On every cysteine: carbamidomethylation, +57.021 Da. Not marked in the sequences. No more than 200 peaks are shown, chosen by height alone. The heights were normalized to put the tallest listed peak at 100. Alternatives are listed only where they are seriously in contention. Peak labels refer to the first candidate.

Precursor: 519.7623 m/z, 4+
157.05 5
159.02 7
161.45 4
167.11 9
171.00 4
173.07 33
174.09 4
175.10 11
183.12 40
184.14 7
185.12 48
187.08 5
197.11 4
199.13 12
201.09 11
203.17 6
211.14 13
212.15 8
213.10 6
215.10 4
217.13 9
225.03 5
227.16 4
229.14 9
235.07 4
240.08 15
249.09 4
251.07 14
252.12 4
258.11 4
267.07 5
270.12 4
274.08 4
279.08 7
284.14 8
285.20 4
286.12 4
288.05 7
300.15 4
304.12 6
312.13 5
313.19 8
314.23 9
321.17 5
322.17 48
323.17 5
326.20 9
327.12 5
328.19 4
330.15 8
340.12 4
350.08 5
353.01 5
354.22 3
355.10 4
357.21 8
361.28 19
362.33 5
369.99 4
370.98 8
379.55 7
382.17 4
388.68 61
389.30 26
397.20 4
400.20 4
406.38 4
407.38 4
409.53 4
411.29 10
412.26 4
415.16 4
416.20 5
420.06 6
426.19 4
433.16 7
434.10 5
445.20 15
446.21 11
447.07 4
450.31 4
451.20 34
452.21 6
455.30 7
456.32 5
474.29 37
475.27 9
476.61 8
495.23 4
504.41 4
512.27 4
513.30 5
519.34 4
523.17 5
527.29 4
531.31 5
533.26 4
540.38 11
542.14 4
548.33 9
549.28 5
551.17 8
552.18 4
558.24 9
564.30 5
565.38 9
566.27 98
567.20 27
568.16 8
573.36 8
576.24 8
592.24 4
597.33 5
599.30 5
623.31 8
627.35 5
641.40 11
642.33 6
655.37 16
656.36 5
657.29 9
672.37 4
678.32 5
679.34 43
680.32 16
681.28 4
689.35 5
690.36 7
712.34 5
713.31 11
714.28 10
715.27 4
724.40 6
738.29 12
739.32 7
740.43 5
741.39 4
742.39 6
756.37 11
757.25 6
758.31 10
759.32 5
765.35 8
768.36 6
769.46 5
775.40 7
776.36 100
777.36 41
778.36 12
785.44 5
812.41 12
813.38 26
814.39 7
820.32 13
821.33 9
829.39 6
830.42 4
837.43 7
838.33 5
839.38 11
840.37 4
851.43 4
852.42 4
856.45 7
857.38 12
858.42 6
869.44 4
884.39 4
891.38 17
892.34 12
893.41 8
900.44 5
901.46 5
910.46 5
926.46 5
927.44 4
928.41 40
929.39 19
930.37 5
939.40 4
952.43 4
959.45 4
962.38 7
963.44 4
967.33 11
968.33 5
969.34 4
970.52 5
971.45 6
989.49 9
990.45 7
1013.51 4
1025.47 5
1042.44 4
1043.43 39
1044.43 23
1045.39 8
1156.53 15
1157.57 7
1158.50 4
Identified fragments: 185.12 is y1 | 322.17 is y2 | 451.20 is y3 | 566.27 is y4 | 679.34 is y5 | 776.36 is y6 | 388.68 is y6 2+ | 891.38 is y7 | 258.11 is b3 | 1013.51 is b9 | 558.24 is b10 2+ | 756.37 is b14 2+ | 813.38 is b15 2+ | 167.11 is y1-H2O | 240.08 is b3-H2O | 452.21 is y3 isotope | 567.20 is y4 isotope | 680.32 is y5 isotope | 777.36 is y6 isotope | 892.34 is y7 isotope
Interpretation: GSLDYR[+10.0083]PLTTADPIDEHR[+10.0083] 99%
Mods: a heavy SILAC label on R6 and a heavy SILAC label on R18; Elemental formula: C76[13C]12H138N18[15N]8O31; Share of listed intensity explained: 32%; Protein: Kinesin-like protein KIF2A (KIF2A, O00139); Protein's organism: Homo sapiens; Neutral mass: 2075.020 Da

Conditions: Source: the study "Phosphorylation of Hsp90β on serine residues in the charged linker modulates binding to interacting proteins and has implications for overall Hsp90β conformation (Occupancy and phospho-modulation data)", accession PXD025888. The sample analysed here came from Homo sapiens. The instrument used was Orbitrap Fusion. Fragment masses are of low resolution, good to about 0.5 m/z.